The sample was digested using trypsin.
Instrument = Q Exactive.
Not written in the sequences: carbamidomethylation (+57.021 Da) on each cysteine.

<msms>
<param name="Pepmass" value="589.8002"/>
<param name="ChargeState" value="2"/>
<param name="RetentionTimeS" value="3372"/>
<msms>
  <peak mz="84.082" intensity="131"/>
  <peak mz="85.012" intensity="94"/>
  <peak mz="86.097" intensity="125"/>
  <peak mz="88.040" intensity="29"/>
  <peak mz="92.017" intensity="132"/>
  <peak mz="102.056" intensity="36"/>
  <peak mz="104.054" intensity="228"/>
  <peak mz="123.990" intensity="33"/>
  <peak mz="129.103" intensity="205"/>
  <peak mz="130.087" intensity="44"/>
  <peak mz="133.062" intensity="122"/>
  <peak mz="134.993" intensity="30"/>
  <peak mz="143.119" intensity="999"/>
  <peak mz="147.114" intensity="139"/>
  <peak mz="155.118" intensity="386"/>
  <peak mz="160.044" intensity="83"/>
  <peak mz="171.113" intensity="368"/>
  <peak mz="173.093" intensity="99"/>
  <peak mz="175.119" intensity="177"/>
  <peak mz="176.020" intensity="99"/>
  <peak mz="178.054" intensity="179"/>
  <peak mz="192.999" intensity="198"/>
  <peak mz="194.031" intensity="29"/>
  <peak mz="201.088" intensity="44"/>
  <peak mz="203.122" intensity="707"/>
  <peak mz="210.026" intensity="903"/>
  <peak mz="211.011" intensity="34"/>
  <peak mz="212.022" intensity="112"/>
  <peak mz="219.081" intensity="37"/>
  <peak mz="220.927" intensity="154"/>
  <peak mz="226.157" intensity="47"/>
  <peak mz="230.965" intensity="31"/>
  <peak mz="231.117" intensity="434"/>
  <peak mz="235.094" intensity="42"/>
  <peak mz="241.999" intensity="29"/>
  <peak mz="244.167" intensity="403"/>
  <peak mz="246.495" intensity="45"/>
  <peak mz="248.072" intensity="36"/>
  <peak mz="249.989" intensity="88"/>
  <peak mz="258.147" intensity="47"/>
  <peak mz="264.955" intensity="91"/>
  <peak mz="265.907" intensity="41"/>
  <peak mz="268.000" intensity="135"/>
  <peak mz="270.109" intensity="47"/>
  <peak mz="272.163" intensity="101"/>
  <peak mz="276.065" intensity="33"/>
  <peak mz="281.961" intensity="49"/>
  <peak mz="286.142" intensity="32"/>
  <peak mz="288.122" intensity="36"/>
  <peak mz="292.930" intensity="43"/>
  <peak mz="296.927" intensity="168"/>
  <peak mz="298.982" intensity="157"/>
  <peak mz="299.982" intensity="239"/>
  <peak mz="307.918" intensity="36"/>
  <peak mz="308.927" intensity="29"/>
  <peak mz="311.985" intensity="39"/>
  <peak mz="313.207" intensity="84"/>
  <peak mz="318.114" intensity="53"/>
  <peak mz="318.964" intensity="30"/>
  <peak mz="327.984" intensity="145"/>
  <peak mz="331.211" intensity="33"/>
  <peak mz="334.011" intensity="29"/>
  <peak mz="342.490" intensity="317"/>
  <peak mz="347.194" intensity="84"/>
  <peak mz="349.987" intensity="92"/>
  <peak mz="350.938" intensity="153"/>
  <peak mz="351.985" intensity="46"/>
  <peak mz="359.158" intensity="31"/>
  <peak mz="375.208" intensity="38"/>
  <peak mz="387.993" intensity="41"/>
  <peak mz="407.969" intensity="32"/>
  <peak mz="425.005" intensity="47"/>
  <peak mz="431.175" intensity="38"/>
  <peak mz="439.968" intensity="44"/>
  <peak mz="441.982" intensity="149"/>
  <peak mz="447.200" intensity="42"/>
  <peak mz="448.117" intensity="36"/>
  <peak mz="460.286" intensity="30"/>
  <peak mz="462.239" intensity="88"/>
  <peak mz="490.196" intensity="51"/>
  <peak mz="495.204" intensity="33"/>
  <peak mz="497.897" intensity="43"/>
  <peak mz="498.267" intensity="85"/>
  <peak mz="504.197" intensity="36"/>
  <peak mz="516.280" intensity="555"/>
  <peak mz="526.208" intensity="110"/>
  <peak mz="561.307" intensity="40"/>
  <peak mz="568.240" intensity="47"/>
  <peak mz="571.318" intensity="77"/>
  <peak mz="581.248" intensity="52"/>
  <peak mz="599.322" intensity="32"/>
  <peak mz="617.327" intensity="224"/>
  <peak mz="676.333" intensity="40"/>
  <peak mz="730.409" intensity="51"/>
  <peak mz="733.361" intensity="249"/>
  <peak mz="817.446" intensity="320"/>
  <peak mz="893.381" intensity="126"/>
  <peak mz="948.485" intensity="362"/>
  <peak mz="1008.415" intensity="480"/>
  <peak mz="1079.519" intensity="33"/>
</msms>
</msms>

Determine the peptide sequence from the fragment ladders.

Precursor (2+) at m/z 589.8002: neutral mass 1177.586 Da.

Reading from the C-terminal end, the y series starts at water plus a proton (19.018):
y1 147.114: +128.096 = K
y 516.280: +369.166 = an unresolved gap
y 617.327: +101.047 = T
y 730.409: +113.082 = L/I
y 817.446: +87.037 = S
y 948.485: +131.039 = M
y 1079.519: +131.034 = M
Gap between the last y ion and the whole peptide (MH+): 99.07 = V

Together the steps give VMMSLT(369.166 Da)K, with each open stretch written as its mass. Each L may be isoleucine.

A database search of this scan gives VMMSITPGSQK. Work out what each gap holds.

369.166: PGSQ, 369.165 by calculation
Calculated mass 1177.584 Da; observed 1177.586 Da.

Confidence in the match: 0.99
Peak identities:
147.114	y1
516.280	y5
617.327	y6
730.409	y7
817.446	y8
948.485	y9
1079.519	y10
231.117	b2
129.103	y1-H2O
130.087	y1-NH3
258.147	y2-NH3
498.267	y5-H2O
599.322	y6-H2O
431.175	b4-H2O
203.122	a2
84.082	imm(K-NH3)
86.097	imm(L/I)
104.054	imm(M)
Likely interfering peptide: AVDCGDVSMPK (2+, m/z 589.76): b2 171.113, y2 244.167, b3 286.142, y3 375.208, y4 462.239, y5 561.307, y6 676.333, y7 733.361, y9 1008.415